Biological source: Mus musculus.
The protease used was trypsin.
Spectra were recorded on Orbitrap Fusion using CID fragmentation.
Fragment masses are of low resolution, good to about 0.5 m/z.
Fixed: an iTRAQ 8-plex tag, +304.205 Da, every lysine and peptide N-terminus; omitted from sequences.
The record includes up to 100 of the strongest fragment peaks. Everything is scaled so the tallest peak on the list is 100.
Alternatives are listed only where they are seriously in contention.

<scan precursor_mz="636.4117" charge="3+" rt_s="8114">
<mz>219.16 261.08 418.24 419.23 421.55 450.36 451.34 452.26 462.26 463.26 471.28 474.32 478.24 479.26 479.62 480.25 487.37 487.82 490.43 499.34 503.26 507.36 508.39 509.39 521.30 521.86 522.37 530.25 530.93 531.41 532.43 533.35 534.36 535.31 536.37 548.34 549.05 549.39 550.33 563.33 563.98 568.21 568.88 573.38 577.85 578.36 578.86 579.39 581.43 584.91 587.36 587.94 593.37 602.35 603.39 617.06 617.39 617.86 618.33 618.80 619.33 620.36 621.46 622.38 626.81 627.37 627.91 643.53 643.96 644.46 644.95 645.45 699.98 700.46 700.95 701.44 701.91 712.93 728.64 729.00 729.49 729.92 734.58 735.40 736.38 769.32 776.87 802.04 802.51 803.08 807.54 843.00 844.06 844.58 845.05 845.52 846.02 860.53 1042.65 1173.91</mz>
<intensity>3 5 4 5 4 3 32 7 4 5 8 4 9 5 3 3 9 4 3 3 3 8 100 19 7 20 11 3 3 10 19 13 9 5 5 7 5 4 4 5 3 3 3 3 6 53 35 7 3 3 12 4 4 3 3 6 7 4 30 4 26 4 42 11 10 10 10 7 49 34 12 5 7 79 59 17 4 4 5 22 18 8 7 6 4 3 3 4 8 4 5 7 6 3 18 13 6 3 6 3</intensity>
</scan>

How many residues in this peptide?
12 residues in total.

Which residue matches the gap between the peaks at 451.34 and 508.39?
The separation is 57.05, consistent with glycine (G) at residue mass 57.02.

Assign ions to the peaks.
418.24 = b1; 451.34 = y1; 452.26 = y1 iso1; 478.24 = b6-18^2; 487.37 = b6^2; 508.39 = y2; 509.39 = y2 iso1; 521.86 = b7-18^2; 531.41 = b2; 578.36 = b8-18^2; 587.36 = b8^2; 603.39 = y3-18; 621.46 = y3; 622.38 = y3 iso1; 627.37 = b3-18; 643.96 = b9^2; 700.46 = b10^2; 729.00 = b11^2; 734.58 = y4; 860.53 = b5; 1042.65 = b7-18

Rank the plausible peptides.
LINSQISLLIGK [0.99]

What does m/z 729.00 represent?
The peak at m/z 729.00 comes from b11^2, that is, the first 11 residues (LINSQISLLIG), charge 2+.